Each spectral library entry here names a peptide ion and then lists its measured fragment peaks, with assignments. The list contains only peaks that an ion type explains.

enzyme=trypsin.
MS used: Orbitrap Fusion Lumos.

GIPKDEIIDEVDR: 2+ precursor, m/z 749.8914
175.119	596	y1
518.256	259	y4
746.369	411	y6
859.444	189	y7
988.475	258	y8
1103.515	999	y9
1231.607	484	y10
1328.665	917	y11
ID confidence: very high

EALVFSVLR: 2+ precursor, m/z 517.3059
102.055	11	a1
120.081	27	immonium F
157.134	12	int. AL-CO
173.092	86	a2
175.119	68	y1
183.076	48	b2-H2O
185.129	14	int. AL
185.165	66	int. LV-CO
201.087	193	b2
213.160	25	int. LV
219.150	19	int. VF-CO
247.144	12	int. VF
271.177	40	y2-NH3
288.203	25	y2
296.161	67	b3-H2O
314.172	90	b3
316.166	28	int. VFS-H2O
334.177	22	int. VFS
370.245	11	y3-NH3
387.272	35	y3
395.229	29	b4-H2O
457.277	11	y4-NH3
474.304	258	y4
603.361	28	y5-H2O
604.349	34	y5-NH3
621.371	999	y5
720.440	468	y6
833.524	223	y7
904.559	26	y8
ID confidence: very high

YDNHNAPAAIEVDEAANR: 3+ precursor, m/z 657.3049
175.119	143	y1
251.102	337	a2
360.200	111	y3
431.236	329	y4
542.267	102	y5-H2O
560.278	550	y5
644.243	181	b5
675.304	908	y6
698.254	113	b6-NH3
715.279	605	b6
774.373	750	y7
812.329	86	b7
866.342	97	b8-NH3
883.367	448	b8
885.400	226	y8-H2O
903.417	718	y8
926.415	159	a9
937.383	181	b9-NH3
954.406	999	b9
1016.503	108	y9
1067.491	178	b10
1087.536	90	y10
1196.540	80	b11
ID confidence: very high

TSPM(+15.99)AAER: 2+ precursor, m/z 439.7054
161.092	179	a2
175.119	315	y1
189.087	77	b2
375.199	76	y3
446.236	370	y4
529.274	306	y5-CH4SO
593.274	242	y5
626.326	999	y6-CH4SO
690.325	881	y6
ID confidence: very high